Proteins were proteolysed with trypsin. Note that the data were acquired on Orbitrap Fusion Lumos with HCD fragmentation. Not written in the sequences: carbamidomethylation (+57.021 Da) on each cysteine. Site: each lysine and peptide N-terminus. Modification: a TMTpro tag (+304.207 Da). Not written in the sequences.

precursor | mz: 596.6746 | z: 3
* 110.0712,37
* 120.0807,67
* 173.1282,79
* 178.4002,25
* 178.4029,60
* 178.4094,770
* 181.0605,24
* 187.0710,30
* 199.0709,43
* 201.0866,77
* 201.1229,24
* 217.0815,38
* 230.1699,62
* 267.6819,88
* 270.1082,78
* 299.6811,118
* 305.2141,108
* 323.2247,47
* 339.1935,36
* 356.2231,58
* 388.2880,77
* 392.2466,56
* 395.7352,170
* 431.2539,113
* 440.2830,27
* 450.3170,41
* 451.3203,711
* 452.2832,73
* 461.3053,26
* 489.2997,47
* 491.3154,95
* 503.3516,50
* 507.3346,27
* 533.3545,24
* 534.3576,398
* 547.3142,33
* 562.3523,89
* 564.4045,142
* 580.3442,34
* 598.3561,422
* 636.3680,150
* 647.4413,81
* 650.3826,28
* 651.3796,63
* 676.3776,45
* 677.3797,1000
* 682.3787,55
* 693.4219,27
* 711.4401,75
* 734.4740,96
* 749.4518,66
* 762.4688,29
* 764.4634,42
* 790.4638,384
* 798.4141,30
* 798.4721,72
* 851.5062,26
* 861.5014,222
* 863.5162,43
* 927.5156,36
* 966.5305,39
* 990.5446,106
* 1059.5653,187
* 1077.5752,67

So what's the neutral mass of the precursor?
1787.002 Da; that is (m/z − 1.00728) times 3.

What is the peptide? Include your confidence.
SVADLAESIM[Oxidation]K, probability 0.99

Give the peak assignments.
internal SI-CO 173.1282
internal AD 187.0710
internal ES-H2O 199.0709
internal AE 201.0866
internal SI 201.1229
internal ES 217.0815
y2-CH4SO 2+ 267.6819
y2 2+ 299.6811
tag ion 305.2141
y3 2+ 356.2231
b1 392.2466
y1 451.3203
b2 491.3154
a3 534.3576
y7-H2O 2+ 547.3142
b3 562.3523
y2-H2O 580.3442
y2 598.3561
y3-CH4SO 647.4413
b4 677.3797
y3 711.4401
y4-CH4SO 734.4740
a5 762.4688
b5 790.4638
y4 798.4721
b6 861.5014
y5-CH4SO 863.5162
y5 927.5156
b7 990.5446
b8-H2O 1059.5653
b8 1077.5752